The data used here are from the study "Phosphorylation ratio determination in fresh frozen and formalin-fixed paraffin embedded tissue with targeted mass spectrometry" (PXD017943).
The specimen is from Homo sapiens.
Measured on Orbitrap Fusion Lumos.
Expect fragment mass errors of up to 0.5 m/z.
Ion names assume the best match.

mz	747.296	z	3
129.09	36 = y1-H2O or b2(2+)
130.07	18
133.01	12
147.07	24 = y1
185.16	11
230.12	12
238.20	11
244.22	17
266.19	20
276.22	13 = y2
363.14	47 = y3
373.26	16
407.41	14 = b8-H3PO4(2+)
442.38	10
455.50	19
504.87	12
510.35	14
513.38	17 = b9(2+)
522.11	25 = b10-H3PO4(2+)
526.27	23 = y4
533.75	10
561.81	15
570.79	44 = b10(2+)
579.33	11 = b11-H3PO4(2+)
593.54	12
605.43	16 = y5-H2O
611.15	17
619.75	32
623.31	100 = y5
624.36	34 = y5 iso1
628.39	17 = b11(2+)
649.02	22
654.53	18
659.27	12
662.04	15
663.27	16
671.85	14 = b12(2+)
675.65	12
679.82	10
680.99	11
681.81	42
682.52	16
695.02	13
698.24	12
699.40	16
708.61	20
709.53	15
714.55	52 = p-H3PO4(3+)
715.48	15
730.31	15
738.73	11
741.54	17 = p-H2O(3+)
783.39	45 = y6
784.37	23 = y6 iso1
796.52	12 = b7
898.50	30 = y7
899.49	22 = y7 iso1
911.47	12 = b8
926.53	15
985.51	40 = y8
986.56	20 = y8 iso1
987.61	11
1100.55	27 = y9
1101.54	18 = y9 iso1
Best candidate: KKGS[Phospho]LDSDNDDSDC[Carbamidomethyl]PYSEK
Conf.: 80%
Also possible: KKGSLDS[Phospho]DNDDSDC[Carbamidomethyl]PYSEK (20%)
Localization is not certain.
Protein's organism: Homo sapiens | Observed mass: 2238.866 Da